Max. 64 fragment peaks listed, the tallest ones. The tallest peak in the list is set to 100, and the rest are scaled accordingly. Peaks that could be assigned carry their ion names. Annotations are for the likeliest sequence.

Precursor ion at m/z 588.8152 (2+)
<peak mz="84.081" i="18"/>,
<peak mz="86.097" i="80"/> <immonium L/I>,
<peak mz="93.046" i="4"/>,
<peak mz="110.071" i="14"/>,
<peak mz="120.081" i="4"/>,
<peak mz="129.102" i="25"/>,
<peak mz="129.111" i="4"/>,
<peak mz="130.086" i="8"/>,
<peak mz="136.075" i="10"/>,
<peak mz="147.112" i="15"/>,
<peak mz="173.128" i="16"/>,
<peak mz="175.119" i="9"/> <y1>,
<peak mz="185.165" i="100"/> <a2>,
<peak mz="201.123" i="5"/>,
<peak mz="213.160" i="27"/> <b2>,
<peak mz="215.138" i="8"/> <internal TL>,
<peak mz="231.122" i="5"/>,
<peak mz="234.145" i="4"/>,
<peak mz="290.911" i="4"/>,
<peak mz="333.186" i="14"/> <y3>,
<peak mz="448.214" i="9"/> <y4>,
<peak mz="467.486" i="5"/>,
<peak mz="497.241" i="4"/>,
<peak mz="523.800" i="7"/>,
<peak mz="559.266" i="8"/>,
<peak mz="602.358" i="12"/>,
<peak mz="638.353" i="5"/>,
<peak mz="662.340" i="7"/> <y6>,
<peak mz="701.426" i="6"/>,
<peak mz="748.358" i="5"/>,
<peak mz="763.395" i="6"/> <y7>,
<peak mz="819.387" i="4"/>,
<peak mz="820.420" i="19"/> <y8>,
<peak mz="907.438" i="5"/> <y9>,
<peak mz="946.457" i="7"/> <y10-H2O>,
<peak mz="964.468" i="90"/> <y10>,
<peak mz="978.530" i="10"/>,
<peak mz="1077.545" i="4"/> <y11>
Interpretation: VIGSGTTLDSAR
Conf.: secure
Chemical formula: C48H85N15O19
Theoretical neutral mass: 1175.6146 Da
Mass error: +1.0 ppm
Share of listed intensity explained: 65%
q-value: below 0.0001
Source protein: L-lactate dehydrogenase (ldh, A0ABM5M409)
Position in protein: 144-155
Order taken from the database: T7-L8, S10-A11

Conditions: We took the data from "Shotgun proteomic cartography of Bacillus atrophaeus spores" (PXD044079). The sample was prepared from Bacillus atrophaeus ATCC 9372. Recorded for this sample: strain: ATCC 9372; material: spores; extract: SDS-PAGE single band, trypsin digest. enzyme=trypsin. Acquisition instrument: Q Exactive HF.